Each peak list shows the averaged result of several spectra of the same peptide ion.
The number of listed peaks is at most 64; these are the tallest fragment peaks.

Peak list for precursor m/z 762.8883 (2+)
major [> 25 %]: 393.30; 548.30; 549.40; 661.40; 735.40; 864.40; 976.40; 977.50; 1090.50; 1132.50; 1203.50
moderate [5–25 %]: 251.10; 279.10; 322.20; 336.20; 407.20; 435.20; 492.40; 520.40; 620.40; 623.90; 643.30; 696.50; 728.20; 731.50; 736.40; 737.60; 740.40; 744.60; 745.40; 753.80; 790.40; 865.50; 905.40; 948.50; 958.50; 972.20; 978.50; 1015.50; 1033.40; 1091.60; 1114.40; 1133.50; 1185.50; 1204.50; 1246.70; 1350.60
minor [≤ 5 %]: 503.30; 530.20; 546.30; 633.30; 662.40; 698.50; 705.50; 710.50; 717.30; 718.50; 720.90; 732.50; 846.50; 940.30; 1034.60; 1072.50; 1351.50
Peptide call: DYGVLIEDAGVAFR, 99%
Monoisotopic mass: 1523.7620 Da; Bonds covered: 13 of 13; Species: Schizosaccharomyces pombe
Fragment ions:
322.20  y2
393.30  y3
492.40  y4
549.40  y5
620.40  y6
735.40  y7
864.40  y8
977.50  y9
1090.50  y10
1246.70  y12
623.90  y12++
705.50  y13++
279.10  b2
336.20  b3
435.20  b4
548.30  b5
661.40  b6
790.40  b7
905.40  b8
976.40  b9
1033.40  b10
1132.50  b11
1203.50  b12
1350.60  b13
717.30  y7-H2O
718.50  y7-NH3
846.50  y8-H2O
1072.50  y10-H2O
530.20  b5-H2O
643.30  b6-H2O
958.50  b9-H2O
1015.50  b10-H2O
1114.40  b11-H2O
1185.50  b12-H2O
251.10  a2
407.20  a4
520.40  a5
633.30  a6
948.50  a9
753.80  precursor-H2O++
662.40  b6 13C
736.40  y7 13C
865.50  y8 13C
978.50  y9 13C
1034.60  b10 13C
1091.60  y10 13C
1133.50  b11 13C
1204.50  b12 13C
1351.50  b13 13C

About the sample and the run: Source species: Schizosaccharomyces pombe. The fragments were produced by CID. Expect fragment mass errors of up to 0.5 m/z.